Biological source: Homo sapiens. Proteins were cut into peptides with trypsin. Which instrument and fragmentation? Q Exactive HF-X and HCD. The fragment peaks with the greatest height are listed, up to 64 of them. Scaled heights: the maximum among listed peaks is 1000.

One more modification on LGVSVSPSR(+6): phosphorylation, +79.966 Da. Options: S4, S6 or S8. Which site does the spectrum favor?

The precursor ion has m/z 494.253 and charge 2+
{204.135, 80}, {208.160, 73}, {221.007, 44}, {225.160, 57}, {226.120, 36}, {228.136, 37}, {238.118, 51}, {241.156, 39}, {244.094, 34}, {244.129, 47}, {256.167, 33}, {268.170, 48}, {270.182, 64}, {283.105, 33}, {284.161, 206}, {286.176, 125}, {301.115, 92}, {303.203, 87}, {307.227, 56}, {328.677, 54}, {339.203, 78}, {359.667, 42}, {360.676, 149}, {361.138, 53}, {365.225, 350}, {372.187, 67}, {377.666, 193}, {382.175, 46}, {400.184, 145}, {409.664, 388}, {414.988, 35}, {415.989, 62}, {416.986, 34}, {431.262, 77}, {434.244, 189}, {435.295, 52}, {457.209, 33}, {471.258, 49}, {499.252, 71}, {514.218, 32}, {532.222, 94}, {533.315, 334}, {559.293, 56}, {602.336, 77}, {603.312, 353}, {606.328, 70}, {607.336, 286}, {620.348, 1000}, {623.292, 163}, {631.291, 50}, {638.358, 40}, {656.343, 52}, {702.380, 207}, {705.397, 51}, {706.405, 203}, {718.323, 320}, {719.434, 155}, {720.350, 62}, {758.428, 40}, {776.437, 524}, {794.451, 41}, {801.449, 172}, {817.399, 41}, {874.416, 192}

S6 bears the modification, and the peptide is LGVSVS(ph)PSR(+6). y4 at 532.222 and y5 at 631.291 can be explained by S6 but not by S4. The signal assigned to y2 at 268.170 and y3 at 365.225 is compatible with S6 and not with S8.

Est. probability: 99%
Fragment annotation:
| m/z | ion |
|---|---|
| 620.348 | y6-98 |
| 776.437 | y8-98 |
| 365.225 | y3 |
| 533.315 | y5-98 |
| 718.323 | y6 |
| 874.416 | y8 |
| 434.244 | y4-98 |
| 286.176 | int(VSV) |
| 532.222 | y4 |
| 339.203 | b4-18 |
| 270.182 | b3 |
| 631.291 | y5 |
| 268.170 | y2 |
| 244.129 | int(GVS) |
| 359.667 | y6^2+ |
| 817.399 | y7 |
| 226.120 | int(GVS-18) |
| 514.218 | y4-18 |